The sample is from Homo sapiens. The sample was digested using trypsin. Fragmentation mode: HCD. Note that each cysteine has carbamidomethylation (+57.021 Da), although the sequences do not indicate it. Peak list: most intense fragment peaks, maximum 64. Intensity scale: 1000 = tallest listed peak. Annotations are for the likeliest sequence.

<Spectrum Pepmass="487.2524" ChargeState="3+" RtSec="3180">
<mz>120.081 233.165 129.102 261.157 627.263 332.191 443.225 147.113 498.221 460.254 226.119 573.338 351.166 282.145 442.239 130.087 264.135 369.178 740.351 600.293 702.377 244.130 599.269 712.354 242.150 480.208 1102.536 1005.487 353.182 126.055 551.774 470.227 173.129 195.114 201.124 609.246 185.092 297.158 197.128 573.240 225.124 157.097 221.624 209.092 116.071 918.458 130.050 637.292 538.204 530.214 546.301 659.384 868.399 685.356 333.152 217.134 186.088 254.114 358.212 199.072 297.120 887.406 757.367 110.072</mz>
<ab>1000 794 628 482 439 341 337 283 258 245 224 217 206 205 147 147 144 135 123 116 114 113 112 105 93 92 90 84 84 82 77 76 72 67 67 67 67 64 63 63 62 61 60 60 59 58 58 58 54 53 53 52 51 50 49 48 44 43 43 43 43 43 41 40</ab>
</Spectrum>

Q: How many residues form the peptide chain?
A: Number of residues: 13.

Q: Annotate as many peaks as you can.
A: 147.113 = y1 +K, 332.191 = y3 +AN, 460.254 = y4 +Q, 573.338 = y5 +L, 702.377 = y6 +E, 918.458 = y8 +SE, 1005.487 = y9 +S, 1102.536 = y10 +P, 551.774 = y10^2, 600.293 = y11^2 +P, 261.157 = b2 +LF, 358.212 = b3 +P, 887.406 = b8, 129.102 = y1-H2O, 130.087 = y1-NH3, 244.130 = y2-NH3, 442.239 = y4-H2O, 443.225 = y4-NH3, 685.356 = y6-NH3, 740.351 = b7-H2O, 233.165 = a2, 157.097 = int PS-CO, 185.092 = int PS, 186.088 = int AN, 195.114 = int PP, 242.150 = int LQ, 264.135 = int PPS-H2O, 282.145 = int PPS, 369.178 = int PPSS, 498.221 = int PPSSE, 627.263 = int PPSSEE, 120.081 = Imm-F

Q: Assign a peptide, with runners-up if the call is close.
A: LFPPSSEELQANK (prob. 0.99)